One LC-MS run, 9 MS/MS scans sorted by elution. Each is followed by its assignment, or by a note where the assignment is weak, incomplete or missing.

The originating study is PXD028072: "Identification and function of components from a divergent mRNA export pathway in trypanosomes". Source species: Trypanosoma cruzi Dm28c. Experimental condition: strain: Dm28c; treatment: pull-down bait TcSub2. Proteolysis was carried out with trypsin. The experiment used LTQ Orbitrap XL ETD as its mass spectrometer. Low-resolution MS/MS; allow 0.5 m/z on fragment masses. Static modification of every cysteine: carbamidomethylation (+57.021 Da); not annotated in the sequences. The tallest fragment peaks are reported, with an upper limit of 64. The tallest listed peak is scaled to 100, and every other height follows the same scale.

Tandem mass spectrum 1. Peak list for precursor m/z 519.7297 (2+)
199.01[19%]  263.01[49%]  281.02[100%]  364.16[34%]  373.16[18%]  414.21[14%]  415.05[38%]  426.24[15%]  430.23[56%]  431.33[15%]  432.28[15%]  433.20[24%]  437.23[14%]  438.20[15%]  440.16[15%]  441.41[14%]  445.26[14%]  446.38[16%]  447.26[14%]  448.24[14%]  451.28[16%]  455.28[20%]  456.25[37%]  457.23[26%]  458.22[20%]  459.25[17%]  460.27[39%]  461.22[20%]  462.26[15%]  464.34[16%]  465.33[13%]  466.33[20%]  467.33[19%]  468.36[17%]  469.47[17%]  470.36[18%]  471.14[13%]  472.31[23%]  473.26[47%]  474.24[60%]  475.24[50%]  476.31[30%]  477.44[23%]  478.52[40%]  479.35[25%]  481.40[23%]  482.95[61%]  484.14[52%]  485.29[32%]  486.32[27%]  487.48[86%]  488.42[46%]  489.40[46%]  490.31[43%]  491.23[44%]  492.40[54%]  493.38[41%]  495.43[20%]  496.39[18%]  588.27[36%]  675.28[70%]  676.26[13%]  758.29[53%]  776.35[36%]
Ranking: no peptide assigned
Measured neutral mass: 1037.445 Da

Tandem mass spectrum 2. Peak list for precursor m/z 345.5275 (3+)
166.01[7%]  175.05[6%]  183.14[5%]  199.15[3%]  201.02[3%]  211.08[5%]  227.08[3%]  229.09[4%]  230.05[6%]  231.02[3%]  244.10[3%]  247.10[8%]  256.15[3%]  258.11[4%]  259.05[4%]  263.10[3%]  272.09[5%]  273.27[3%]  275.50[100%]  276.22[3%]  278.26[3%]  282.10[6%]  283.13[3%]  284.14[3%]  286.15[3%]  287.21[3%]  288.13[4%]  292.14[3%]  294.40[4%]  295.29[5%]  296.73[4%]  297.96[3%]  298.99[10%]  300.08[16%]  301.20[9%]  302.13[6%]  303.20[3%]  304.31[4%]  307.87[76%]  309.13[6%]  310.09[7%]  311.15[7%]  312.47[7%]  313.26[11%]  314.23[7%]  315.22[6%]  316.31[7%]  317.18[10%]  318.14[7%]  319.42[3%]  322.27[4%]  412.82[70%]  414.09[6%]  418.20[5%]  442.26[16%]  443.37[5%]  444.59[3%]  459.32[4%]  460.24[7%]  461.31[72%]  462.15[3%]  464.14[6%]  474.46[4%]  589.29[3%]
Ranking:
* LPHVCRPR (prob. 0.70)
Measured neutral mass: 1033.561 Da
Fragment matches:
b2 211.08
y2 272.09
y6(3+) 275.50
y7(3+) 307.87
y6(2+) 412.82
y7(2+) 461.31

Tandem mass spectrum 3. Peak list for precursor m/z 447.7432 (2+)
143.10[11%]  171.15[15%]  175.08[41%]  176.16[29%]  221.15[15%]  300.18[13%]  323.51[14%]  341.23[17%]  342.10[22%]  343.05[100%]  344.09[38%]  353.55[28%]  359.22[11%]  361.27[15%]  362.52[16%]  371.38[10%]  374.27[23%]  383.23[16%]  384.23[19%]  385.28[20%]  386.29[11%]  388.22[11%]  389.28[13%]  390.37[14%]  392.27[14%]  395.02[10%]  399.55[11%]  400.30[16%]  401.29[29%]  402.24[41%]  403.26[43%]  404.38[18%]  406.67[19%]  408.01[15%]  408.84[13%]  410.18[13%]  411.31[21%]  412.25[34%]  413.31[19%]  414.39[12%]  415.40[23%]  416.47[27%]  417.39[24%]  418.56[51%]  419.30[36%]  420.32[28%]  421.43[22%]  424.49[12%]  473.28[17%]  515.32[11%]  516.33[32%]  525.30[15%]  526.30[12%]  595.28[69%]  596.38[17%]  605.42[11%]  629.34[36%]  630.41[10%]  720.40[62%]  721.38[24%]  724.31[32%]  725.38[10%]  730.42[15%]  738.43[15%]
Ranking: no confident match
Measured neutral mass: 893.472 Da

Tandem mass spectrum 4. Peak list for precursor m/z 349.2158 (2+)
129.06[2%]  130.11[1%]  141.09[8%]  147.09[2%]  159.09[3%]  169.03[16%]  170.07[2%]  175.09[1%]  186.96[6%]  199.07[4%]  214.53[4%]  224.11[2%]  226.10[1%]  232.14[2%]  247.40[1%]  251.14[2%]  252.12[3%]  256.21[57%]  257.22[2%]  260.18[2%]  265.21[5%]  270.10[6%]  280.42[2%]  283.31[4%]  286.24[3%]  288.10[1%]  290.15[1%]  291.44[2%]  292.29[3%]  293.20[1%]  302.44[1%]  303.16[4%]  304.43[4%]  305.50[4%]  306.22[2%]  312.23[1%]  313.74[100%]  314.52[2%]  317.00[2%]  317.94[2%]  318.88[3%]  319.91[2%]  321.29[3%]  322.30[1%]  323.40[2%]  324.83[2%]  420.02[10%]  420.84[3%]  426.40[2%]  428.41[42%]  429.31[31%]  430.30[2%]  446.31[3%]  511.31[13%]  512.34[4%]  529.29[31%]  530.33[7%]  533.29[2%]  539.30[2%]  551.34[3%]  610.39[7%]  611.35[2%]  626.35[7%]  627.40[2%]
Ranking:
* APTPALK (prob. 0.70)
Measured neutral mass: 696.417 Da
Fragment matches:
y1-H2O 129.06
a2 141.09
b2 169.03
b3-H2O 252.12
y5-H2O(2+) 256.21
y2 260.18
b3 270.10
y6(2+) 313.74
y4 428.41
y5-H2O 511.31
y5 529.29
y5+i 530.33
b6 551.34
y6 626.35
y6+i 627.40

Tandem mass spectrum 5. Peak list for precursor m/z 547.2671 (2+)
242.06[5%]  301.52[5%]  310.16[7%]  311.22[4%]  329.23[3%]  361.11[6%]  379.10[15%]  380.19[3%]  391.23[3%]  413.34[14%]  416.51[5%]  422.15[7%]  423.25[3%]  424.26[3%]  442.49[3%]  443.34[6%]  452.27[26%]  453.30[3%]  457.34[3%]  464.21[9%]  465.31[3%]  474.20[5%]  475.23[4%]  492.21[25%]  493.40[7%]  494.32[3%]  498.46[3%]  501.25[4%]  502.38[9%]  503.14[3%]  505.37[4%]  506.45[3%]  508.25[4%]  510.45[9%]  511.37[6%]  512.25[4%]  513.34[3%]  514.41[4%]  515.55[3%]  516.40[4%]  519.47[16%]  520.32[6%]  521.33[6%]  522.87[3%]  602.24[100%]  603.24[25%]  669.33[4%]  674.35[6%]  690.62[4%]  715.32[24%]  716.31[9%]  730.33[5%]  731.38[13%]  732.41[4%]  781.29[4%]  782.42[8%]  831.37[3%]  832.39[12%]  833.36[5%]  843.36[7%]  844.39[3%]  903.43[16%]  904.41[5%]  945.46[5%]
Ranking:
* YSQLPNSER (prob. 0.95)
Molecular formula: C46H72N14O17
Mass error: -0.3 ppm
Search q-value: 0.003
Source protein: Kinetoplast-associated protein (TCDM_14065, V5DK57)
Protein positions: 97-105
Taxon: Trypanosoma cruzi
Measured neutral mass: 1092.520 Da
Fragment matches:
b3-H2O 361.11
b3 379.10
b3+i 380.19
y3 391.23
y7-H2O(2+) 413.34
a4 464.21
b4-H2O 474.20
b4 492.21
b4+i 493.40
y5 602.24
y5+i 603.24
y6 715.32
y6+i 716.31
y7 843.36
y7+i 844.39

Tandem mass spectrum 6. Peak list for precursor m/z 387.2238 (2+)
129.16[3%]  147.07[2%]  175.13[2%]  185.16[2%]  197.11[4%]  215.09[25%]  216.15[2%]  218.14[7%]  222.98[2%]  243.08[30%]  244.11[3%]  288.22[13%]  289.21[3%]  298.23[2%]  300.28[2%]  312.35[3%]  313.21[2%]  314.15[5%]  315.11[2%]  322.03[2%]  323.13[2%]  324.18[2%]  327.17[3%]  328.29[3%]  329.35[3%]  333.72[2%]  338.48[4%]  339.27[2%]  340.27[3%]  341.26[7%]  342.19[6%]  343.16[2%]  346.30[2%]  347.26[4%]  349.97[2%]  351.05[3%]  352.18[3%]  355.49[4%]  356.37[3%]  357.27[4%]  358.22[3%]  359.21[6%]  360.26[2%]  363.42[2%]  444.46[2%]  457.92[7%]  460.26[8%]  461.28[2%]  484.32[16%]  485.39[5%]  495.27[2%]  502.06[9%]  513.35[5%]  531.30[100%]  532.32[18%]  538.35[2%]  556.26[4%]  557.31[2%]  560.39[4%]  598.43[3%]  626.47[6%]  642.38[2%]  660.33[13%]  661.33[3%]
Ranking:
* LEALEAK (prob. 0.95)
Molecular formula: C34H60N8O12
Mass error: -0.0 ppm
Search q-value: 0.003
Source protein: U2 small nuclear ribonucleoprotein 40K (TCDM_00444, V5BWU6)
Protein positions: 294-300
Taxon: Trypanosoma cruzi
Measured neutral mass: 772.433 Da
Fragment matches:
y1 147.07
a2 215.09
y2 218.14
b2 243.08
b3 314.15
y3 347.26
y4 460.26
y4+i 461.28
y5-H2O 513.35
y5 531.30
y5+i 532.32
b5-H2O 538.35
b5 556.26
b5+i 557.31
y6-H2O 642.38
y6 660.33
y6+i 661.33

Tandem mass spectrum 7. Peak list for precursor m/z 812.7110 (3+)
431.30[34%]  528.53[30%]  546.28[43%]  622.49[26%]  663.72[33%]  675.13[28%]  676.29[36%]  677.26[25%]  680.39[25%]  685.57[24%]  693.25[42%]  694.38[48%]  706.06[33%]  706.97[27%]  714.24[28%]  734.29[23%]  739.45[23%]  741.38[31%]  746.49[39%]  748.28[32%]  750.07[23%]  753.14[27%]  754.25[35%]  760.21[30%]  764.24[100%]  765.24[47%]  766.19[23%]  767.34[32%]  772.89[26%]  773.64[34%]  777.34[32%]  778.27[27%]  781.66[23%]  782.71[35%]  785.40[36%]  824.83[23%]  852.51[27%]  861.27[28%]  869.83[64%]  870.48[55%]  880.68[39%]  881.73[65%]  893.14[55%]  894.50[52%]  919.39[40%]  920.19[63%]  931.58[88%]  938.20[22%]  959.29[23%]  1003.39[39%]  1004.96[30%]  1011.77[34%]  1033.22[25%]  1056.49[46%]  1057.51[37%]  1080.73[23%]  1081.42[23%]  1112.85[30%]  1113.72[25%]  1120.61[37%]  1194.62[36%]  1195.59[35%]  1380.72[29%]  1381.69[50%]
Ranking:
* LVDSFLDQYLWYEAM(ox)DQQR (prob. 0.99)
Molecular formula: C110H158N26O35S
Mass error: +0.3 ppm
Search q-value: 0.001
Source protein: U5 snRNA-associated splicing factor (TCDM_00096, V5C2R5)
Protein positions: 534-552
Taxon: Trypanosoma cruzi
Measured neutral mass: 2435.111 Da
Fragment matches:
y3 431.30
y4 546.28
y5 693.25
y11(2+) 760.21
y6 764.24
y6+i 765.24
y13(2+) 881.73
y14(2+) 938.20
b16(2+) 1003.39
y15(2+) 1011.77
y8 1056.49
y8+i 1057.51
b9 1081.42
y17(2+) 1112.85
b10 1194.62
b11 1380.72

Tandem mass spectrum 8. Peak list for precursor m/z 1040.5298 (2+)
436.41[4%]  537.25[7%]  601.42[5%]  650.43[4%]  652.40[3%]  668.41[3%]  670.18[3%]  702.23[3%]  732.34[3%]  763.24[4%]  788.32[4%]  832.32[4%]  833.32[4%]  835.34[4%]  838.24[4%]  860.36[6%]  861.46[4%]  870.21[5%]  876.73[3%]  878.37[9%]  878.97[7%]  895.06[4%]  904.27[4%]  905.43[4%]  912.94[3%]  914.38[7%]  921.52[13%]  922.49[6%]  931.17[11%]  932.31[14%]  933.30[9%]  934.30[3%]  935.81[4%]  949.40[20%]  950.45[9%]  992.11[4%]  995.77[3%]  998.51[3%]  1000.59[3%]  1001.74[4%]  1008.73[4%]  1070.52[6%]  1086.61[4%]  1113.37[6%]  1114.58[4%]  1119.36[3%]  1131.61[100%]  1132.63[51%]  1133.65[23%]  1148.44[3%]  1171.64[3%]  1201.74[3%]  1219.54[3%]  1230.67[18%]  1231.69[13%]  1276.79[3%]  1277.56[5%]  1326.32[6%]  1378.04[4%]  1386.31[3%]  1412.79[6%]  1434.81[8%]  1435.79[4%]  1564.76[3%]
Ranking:
* MAENAEGFVPLGTLLTFNR (prob. 0.99)
Molecular formula: C93H146N24O28S
Mass error: -0.4 ppm
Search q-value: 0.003
Source protein: La RNA binding protein (TCDM_04685, V5DH11)
Protein positions: 34-52
Taxon: Trypanosoma cruzi
Measured neutral mass: 2079.045 Da
Fragment matches:
y4 537.25
y5 650.43
b8-H2O 832.32
y8 921.52
y8+i 922.49
b9-NH3 932.31
b9-NH3+i 933.30
b9 949.40
b9+i 950.45
y10 1131.61
y10+i 1132.63
y11 1230.67
y11+i 1231.69
y13 1434.81
y13+i 1435.79

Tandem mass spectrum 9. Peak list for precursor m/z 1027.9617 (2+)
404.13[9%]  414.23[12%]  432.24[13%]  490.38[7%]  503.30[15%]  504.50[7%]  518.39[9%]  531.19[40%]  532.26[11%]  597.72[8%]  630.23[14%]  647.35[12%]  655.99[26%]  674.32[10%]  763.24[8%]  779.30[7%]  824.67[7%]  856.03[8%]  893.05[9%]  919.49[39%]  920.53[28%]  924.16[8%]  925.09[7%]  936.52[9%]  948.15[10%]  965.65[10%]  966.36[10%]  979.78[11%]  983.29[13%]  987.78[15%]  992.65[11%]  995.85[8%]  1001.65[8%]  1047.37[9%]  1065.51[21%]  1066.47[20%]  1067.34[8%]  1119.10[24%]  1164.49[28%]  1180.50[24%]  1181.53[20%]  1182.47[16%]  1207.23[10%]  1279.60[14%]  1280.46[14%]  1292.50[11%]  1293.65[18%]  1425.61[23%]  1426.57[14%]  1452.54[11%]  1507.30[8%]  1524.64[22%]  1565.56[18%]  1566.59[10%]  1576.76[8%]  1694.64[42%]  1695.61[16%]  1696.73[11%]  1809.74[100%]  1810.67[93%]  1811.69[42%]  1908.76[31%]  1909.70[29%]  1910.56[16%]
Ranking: unassigned
Measured neutral mass: 2053.909 Da